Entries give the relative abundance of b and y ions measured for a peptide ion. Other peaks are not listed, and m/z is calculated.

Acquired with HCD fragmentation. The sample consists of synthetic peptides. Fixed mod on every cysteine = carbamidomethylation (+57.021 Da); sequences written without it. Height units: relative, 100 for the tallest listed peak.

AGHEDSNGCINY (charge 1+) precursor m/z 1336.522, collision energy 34
266.1248 100 b3
395.1674 67 b4
510.1943 64 b5
597.2263 38 b6
711.2693 25 b7
740.3032 9 y6
768.2907 34 b8
928.3214 44 b9
1041.4054 15 b10
1155.4484 10 b11
1208.4636 8 y10

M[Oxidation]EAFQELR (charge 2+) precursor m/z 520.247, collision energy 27
175.1190 11 y1
277.0853 46 b2
288.2030 23 y2
346.6899 4 y5²⁺
348.1224 40 b3
382.2085 2 y6²⁺
417.2456 26 y3
495.1908 5 b4
545.3042 39 y4
623.2494 2 b5
692.3726 82 y5
752.2920 3 b6
763.4097 100 y6
892.4523 20 y7

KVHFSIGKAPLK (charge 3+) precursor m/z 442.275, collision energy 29
147.1128 76 y1
214.6470 4 y4²⁺
228.1707 8 b2
260.1969 6 y2
278.6945 6 y5²⁺
300.1686 22 b5²⁺
307.2052 22 y6²⁺
356.7107 12 b6²⁺
357.2496 51 y3
363.7473 6 y7²⁺
365.2296 27 b3
407.2633 4 y8²⁺
428.2867 45 y4
449.2689 8 b8²⁺
480.7975 18 y9²⁺
484.7874 12 b9²⁺
512.2980 12 b4
533.3138 16 b10²⁺
549.3269 100 y10²⁺
556.3817 12 y5
589.8558 35 b11²⁺
598.8611 53 y11²⁺
613.4032 100 y6
712.4141 8 b6
726.4872 29 y7
769.4355 12 b7
813.5193 41 y8
897.5305 4 b8
960.5877 27 y9
968.5676 8 b9

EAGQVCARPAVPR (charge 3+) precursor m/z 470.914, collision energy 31
175.1190 5 y1
201.0870 3 b2
270.1686 3 y5²⁺
272.1717 5 y2
348.2192 6 y6²⁺
371.2401 2 y3
383.7378 22 y7²⁺
442.2773 2 y4
463.7531 94 y8²⁺
513.2873 100 y9²⁺
539.3300 22 y5
577.3166 14 y10²⁺
605.8273 75 y11²⁺
641.3459 14 y12²⁺

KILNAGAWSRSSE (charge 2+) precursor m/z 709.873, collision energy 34
148.0604 5 y1
235.0925 3 y2
242.1863 19 b2
355.2704 21 b3
469.3133 3 b4
478.2256 8 y4
540.3504 6 b5
549.3143 3 b10²⁺
565.2576 17 y5
636.3464 3 b12²⁺
668.4090 3 b7
751.3369 24 y6
822.3741 16 y7
879.3955 83 y8
950.4326 51 y9
1064.4756 70 y10
1177.5596 100 y11
1290.6437 24 y12

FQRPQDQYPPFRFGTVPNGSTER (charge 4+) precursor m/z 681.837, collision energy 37
175.1190 29 y1
276.1343 5 b2
304.1616 3 y2
380.6828 16 y7²⁺
386.6905 5 b6²⁺
405.2092 7 y3
432.2354 10 b3
450.7198 6 b7²⁺
492.2412 5 y4
532.2514 9 b8²⁺
549.2627 15 y5
657.3467 6 b5
660.8364 3 y12²⁺
663.3057 26 y6
734.3706 3 y13²⁺
760.3584 42 y7
772.3737 43 b6
782.8970 51 y14²⁺
831.4233 100 y15²⁺
900.4323 28 b7
912.9550 10 y16²⁺
933.4577 5 b15²⁺
982.9919 6 b16²⁺
1017.4960 6 y10
1063.4956 16 b8
1164.5643 7 y11

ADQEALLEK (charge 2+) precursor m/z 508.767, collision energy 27
147.1128 25 y1
187.0713 62 b2
276.1554 34 y2
315.1299 23 b3
389.2395 50 y3
415.7346 38 y7²⁺
444.1725 14 b4
473.2480 17 y8²⁺
502.3235 34 y4
515.2096 8 b5
573.3607 83 y5
628.2937 7 b6
702.4033 100 y6
741.3777 2 b7
830.4618 63 y7
870.4203 2 b8
945.4888 20 y8